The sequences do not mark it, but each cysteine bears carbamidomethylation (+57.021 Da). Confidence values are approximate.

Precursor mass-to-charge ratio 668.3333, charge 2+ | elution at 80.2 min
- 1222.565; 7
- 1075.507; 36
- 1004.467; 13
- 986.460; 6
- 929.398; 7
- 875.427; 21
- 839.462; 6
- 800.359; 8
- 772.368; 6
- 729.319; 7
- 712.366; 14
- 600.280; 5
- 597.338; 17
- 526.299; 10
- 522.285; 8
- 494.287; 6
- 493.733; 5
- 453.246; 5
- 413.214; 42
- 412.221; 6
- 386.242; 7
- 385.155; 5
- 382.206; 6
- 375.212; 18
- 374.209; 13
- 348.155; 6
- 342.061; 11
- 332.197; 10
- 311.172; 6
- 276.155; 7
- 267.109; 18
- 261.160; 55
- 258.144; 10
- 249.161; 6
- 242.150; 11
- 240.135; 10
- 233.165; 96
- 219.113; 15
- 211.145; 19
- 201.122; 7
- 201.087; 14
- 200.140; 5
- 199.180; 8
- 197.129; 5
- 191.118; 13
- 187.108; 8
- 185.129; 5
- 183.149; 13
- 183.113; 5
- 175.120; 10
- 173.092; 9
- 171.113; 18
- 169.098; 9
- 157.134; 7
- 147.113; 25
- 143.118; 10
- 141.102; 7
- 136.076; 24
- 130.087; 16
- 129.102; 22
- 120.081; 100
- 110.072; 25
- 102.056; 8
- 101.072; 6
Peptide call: LFAEYDALHEK
Assignment confidence: confident
Lower-ranked matches: none found
Formula: C62H90N14O19
Theoretical neutral mass: 1334.6507 Da
Explained intensity: 69%
Cleavages seen: 10 of 10
Peak assignments: 102.06 = imm E; 110.07 = imm H; 120.08 = imm F; 129.10 = y1-H2O; 130.09 = y1-NH3; 136.08 = imm Y; 147.11 = y1; 157.13 = AL-CO internal; 173.09 = AE-CO internal; 185.13 = AL internal; 191.12 = FA-CO internal; 201.09 = AE internal; 219.11 = FA internal; 233.17 = a2; 258.14 = y2-H2O; 261.16 = b2; 267.11 = HE internal; 276.16 = y2; 332.20 = b3; 348.16 = FAE internal; 413.21 = y3; 493.73 = y8-H2O++; 526.30 = y4; 597.34 = y5; 712.37 = y6; 875.43 = y7; 986.46 = y8-H2O; 1004.47 = y8; 1075.51 = y9; 1222.57 = y10

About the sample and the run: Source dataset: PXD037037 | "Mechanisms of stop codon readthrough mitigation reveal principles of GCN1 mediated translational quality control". Organisms in this study: Caenorhabditis elegans and Homo sapiens. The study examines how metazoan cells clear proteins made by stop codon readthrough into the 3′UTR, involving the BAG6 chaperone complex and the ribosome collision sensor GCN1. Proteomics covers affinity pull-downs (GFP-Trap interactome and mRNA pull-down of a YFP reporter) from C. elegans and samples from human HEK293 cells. Protease used: trypsin. Fragmentation: HCD; instrument: Q Exactive HF.